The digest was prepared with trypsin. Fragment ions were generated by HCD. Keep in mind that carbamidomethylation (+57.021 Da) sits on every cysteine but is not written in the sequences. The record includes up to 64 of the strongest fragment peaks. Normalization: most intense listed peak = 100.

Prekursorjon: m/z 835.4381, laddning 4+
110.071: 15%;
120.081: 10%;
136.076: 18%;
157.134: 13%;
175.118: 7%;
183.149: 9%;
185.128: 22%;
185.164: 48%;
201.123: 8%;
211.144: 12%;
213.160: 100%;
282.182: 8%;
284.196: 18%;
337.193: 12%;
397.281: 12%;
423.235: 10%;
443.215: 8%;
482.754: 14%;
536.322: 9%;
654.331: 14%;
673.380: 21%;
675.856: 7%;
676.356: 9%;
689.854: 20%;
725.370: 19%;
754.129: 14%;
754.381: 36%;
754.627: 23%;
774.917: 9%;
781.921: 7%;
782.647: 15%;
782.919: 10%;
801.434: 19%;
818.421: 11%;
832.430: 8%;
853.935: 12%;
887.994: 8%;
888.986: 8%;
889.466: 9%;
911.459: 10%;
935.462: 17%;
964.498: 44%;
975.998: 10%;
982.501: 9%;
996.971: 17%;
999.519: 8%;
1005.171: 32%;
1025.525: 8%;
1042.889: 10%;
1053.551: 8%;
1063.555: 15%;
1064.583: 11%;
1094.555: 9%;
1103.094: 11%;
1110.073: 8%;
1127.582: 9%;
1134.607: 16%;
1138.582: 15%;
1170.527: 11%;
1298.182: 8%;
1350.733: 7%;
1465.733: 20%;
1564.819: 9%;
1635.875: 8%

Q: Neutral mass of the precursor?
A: In daltons, 3337.723, from (m/z − 1.00728) × 4.

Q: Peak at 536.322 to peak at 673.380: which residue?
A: Difference 137.058, in line with histidine (H) (residue mass 137.059).

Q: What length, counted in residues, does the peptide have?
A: The peptide is 30 residues long.

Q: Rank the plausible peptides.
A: VLLPLAHFFLSHGEAAAVDSEAVYQHLFTR
Match confidence: 99%
Not ruled out: none found

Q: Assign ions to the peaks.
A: 213.160 is b2, 185.164 is a2, 964.498 is y7, 754.381 is y27++++ isotope, 1005.171 is y27+++, 754.627 is y27++++ 2nd isotope, 185.128 is internal LA, 673.380 is y5, 1465.733 is y12, 801.434 is y6, 136.076 is immonium Y, 1134.607 is y9, 1138.582 is b22++, 1063.555 is y8, 110.071 is immonium H, 482.754 is y7++, 754.129 is y27++++, 157.134 is internal LA-CO, 337.193 is y5++, 853.935 is y15++, 211.144 is internal LP, 818.421 is y14++, 911.459 is y24+++, 120.081 is immonium F, 423.235 is y3, 536.322 is y4, 183.149 is internal LP-CO, 889.466 is b25+++, 676.356 is y11++ isotope, 887.994 is b17++, 201.123 is internal LS, 282.182 is internal PLA, 675.856 is y11++, 175.118 is y1